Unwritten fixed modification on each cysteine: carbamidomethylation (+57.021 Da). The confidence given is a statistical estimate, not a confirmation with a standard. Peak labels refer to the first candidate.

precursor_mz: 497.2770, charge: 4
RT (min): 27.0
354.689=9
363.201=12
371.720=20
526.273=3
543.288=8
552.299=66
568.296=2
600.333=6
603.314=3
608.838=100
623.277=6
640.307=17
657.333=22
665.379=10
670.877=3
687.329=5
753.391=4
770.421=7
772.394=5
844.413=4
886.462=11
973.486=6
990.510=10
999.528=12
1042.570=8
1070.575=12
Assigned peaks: y_10++ (608.84), y_9++ (552.30), b_6 (657.33), b_6-NH3 (640.31), y_8 (990.51), y_11++ (665.38), b_5 (543.29), b_7 (770.42), y_8-NH3 (973.49), y_10-NH3++ (600.33), y_6 (687.33), b_7-NH3 (753.39)
Best hit: KKDGNNILLFRPEENAK (strong)
Chemical formula: C87H144N26O27
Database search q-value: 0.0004
Precursor neutral mass: 1985.079 Da
Stretches of unproven order: K1-N5, F10-R11, P12-K17

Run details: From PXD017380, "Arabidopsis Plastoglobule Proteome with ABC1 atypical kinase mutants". Source organism: Arabidopsis thaliana. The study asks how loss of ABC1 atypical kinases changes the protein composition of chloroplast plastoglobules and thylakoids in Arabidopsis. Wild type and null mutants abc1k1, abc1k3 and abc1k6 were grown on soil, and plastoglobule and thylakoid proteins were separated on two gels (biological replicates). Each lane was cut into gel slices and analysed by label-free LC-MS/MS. The sample: strain: Col-0; time: 2.5 weeks growth; medium: soil, 16 hour photoperiod. Digestion enzyme: trypsin. Acquisition instrument: Q Exactive.